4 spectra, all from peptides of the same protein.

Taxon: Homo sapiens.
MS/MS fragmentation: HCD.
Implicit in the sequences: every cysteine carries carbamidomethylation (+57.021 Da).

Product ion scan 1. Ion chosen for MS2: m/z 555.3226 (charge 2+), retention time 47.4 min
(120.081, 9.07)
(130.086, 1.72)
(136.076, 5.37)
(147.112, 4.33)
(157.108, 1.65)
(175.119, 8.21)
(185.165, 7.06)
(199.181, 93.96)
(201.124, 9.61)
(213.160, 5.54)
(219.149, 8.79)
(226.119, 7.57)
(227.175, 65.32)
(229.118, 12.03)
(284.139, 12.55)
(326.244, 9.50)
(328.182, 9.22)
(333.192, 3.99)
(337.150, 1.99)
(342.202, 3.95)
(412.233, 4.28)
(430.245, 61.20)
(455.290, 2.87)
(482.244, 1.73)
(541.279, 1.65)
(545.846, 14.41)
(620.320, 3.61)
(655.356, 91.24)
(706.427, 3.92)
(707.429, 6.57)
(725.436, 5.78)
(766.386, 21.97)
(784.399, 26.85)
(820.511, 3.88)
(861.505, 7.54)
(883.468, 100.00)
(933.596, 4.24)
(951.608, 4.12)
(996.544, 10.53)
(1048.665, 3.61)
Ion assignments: y1 +K (147.112); y2 +W (333.192); y3 +P (430.245); y5 +PQ (655.356); y5++ (328.182); y6 +E (784.399); y7 +V (883.468); y8 +L (996.544); b2 +LL (227.175); b3 +V (326.244); b4 +E (455.290); y1-NH3 (130.086); y3-H2O (412.233); y4-NH3 (541.279); y6-H2O (766.386); a2 (199.181); LV-CO internal (185.165); VE-CO internal (201.124); LV internal (213.160); PQ internal (226.119); VE internal (229.118); PW internal (284.139); LVE internal (342.202)
Match: LLVEPQPWK, 99%

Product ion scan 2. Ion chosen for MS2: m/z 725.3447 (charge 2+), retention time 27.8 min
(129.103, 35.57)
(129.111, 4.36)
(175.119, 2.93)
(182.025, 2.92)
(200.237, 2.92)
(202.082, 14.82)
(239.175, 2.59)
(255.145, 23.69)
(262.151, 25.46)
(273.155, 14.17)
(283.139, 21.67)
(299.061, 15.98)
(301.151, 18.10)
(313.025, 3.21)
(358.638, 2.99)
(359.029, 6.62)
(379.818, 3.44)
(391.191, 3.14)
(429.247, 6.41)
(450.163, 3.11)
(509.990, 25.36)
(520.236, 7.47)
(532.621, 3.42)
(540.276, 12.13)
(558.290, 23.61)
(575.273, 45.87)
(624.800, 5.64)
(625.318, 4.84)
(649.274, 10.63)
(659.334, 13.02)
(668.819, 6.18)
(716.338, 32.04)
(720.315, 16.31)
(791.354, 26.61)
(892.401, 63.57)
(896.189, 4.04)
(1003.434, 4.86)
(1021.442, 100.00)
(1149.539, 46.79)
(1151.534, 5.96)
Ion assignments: y1 +R (175.119); y2 +S (262.151); y3 +E (391.191); y4 +E (520.236); y5 +E (649.274); y6 +A (720.315); y7 +A (791.354); y8 +T (892.401); y9 +E (1021.442); y10 +K (1149.539); y10++ (575.273); y11++ +V (624.800); b3 +GGS (202.082); b4 +V (301.151); b5 +K (429.247); b6 +E (558.290); b7 +T (659.334); y9-H2O (1003.434); b4-H2O (283.139); b6-H2O (540.276); a4 (273.155); prec-H2O++ (716.338)
Match: GGSVKETAAEEESR, 99%

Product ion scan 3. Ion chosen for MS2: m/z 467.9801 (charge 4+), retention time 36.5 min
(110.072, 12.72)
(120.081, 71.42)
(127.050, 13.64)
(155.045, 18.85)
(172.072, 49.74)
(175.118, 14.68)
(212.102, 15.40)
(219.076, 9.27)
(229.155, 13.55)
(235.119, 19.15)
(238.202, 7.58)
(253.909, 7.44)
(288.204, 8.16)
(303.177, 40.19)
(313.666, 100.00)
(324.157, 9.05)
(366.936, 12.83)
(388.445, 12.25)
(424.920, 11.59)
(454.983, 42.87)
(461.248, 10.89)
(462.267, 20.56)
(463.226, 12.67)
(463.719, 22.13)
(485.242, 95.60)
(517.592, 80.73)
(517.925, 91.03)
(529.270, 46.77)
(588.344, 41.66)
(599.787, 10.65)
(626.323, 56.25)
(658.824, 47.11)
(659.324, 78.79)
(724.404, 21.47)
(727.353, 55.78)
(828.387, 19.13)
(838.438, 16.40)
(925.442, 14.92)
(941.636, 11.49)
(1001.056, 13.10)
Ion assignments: y1 +R (175.118); y2 +Q (303.177); y4 +PE (529.270); y5 +P (626.323); y5++ (313.666); y10++ (658.824); y11++ +H (727.353); y11+++ (485.242); y12+++ +P (517.592); y12++++ (388.445); b2 +GN (172.072); b2-NH3 (155.045); prec-NH3++++ (463.719); PH internal (235.119); PPE internal (324.157); immonium H (110.072); immonium F (120.081); y12+++ isotope (517.925)
Match: GNFPHYSRFHPPEQR, 99%

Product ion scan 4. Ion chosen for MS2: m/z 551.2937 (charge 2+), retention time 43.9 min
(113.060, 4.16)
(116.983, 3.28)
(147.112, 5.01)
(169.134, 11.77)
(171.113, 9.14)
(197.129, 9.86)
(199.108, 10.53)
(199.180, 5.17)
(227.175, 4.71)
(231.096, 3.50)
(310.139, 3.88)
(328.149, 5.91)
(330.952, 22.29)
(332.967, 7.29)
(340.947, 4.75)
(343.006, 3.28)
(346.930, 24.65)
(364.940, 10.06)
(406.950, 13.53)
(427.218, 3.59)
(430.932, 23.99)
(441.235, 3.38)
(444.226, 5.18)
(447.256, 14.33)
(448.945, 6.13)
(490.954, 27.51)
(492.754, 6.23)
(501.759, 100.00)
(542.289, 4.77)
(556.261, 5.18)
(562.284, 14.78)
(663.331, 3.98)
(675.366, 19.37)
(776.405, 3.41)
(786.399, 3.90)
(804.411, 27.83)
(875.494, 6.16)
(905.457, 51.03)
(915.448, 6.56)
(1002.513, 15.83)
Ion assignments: y1 +K (147.112); y5 (447.256); y6 +D (562.284); y7 +L (675.366); y8 +E (804.411); y9 +T (905.457); y10 +P (1002.513); y10++ (501.759); b2 +VP (197.129); b4 +TE (427.218); y8-H2O (786.399); y9-H2O++ (444.226); y10-H2O++ (492.754); a2 (169.134); prec-H2O++ (542.289); PT-CO internal (171.113); PT internal (199.108); TE internal (231.096); PTE-H2O internal (310.139); PTE internal (328.149); PTEL internal (441.235); PTELD internal (556.261)
Match: VPTELDGGSVK, 99%

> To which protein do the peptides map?
RNA 5'-monophosphate methyltransferase (BCDIN3D, Q7Z5W3).

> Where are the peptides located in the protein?
VPTELDGGSVK (3-13), GGSVKETAAEEESR (9-22), GNFPHYSRFHPPEQR (32-46), LLVEPQPWK (193-201).

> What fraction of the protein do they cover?
They cover 15% of the protein, 44 of its 292 residues.